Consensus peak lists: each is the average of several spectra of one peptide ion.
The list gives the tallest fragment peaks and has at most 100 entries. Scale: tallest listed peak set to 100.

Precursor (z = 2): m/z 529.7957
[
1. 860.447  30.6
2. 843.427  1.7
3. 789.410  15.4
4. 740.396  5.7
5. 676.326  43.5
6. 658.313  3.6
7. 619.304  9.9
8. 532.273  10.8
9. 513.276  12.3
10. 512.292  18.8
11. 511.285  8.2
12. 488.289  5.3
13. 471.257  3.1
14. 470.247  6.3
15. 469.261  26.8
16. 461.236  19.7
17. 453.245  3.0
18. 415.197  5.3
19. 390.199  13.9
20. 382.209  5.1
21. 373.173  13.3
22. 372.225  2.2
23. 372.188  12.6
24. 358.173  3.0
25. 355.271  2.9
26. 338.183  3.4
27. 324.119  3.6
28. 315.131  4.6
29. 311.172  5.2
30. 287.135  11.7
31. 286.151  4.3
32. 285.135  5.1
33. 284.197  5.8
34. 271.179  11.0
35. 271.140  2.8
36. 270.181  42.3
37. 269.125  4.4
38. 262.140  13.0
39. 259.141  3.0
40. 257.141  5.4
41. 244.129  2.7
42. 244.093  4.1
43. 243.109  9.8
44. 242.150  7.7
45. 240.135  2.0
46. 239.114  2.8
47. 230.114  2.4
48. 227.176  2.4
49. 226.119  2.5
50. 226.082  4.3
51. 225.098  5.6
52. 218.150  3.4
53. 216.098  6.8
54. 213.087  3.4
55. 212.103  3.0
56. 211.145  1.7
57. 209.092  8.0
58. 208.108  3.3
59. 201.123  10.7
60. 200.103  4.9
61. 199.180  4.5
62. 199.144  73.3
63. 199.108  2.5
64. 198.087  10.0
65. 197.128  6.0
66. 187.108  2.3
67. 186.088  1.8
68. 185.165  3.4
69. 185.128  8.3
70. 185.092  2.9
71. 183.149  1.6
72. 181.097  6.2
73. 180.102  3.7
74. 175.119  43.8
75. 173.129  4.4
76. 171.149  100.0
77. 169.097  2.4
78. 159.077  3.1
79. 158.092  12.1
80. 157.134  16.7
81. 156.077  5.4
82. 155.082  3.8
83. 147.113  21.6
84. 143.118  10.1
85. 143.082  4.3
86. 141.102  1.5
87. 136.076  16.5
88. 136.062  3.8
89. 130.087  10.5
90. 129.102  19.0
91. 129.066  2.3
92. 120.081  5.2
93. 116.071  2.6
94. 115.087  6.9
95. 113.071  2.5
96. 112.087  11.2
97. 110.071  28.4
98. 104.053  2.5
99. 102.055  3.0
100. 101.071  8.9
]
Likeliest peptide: VVALGSAAQN[Deamidated]K (more likely than not, 75%); VVALGSAAQDK (less likely, 25%)
Annotated peaks for the leading candidate:
101.071  Imm-Q
115.087  int AA-CO
129.102  y1-H2O
130.087  y1-NH3
143.082  int AA
147.113  y1
157.134  int AL-CO
159.077  int SA
171.149  a2
185.128  int AL
198.087  int GSA-H2O
199.144  b2
200.103  int AQ
212.103  int SAA-H2O
216.098  int GSA
230.114  int SAA
242.150  int ALG
244.093  int QN[Deamidated]
244.129  y2-H2O
262.140  y2
270.181  b3
271.140  int AAQ
284.197  int VAL
287.135  int GSAA
315.131  int AQN[Deamidated]
358.173  int SAAQ
372.188  y3-H2O
373.173  y3-NH3
390.199  y3
461.236  y4
471.257  y10-H2O++
532.273  y5
619.304  y6
658.313  y7-H2O
676.326  y7
789.410  y8
843.427  y9-NH3
860.447  y9

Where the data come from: Species: Escherichia coli. The fragmentation method was HCD.